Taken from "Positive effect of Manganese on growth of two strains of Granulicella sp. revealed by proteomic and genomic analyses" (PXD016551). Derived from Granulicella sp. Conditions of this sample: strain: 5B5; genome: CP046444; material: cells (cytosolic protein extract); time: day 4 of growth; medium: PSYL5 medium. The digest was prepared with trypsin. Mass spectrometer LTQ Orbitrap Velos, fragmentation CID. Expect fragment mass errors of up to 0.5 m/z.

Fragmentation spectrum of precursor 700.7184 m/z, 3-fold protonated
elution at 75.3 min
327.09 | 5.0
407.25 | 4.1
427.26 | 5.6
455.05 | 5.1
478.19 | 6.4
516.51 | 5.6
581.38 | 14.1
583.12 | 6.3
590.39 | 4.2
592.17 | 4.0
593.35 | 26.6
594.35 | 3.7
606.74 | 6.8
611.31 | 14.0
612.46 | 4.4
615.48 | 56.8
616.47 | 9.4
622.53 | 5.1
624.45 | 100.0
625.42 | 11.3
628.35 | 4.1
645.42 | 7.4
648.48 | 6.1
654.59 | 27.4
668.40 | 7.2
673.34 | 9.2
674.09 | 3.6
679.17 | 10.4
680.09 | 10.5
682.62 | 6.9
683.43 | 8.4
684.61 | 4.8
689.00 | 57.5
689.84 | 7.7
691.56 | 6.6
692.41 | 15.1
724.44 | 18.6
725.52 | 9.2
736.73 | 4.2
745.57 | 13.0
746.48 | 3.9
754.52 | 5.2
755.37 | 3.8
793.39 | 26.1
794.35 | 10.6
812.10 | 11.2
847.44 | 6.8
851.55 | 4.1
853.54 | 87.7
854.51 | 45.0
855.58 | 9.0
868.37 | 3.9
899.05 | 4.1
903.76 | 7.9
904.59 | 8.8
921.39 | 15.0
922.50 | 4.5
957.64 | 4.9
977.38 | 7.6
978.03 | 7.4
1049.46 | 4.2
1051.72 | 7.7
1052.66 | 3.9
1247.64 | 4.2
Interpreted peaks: y3 = 407.25 | y4 = 478.19 | y5 = 593.35 | y6 = 692.41 | y7 = 793.39 | y8 = 921.39 | y9 = 1049.46 | y11 = 1247.64 | y11++ = 624.45 | y12++ = 689.00 | b5 = 611.31 | b6 = 724.44 | b7 = 853.54 | b7++ = 427.26 | b9 = 1051.72 | b10++ = 590.39 | b11++ = 654.59 | b13++ = 754.52 | b14++ = 812.10 | b15++ = 847.44 | y11-H2O++ = 615.48 | y12-H2O++ = 680.09 | b10-H2O++ = 581.38 | y13++ or b13-H2O++ = 745.57 | b5 M+1 = 612.46 | b6 M+1 = 725.52 | y7 M+1 = 794.35 | b7 M+1 = 854.51 | y8 M+1 = 922.50 | b9 M+1 = 1052.66
Ranking:
- RLIDILEPTQQTVDALM[Oxidation]K, 99%
PTMs: oxidation on M17
Formula: C91H158N24O30S
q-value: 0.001
From protein: Small ribosomal subunit protein uS10 (rpsJ, A0A7W7ZB47)
Neutral mass: 2099.133 Da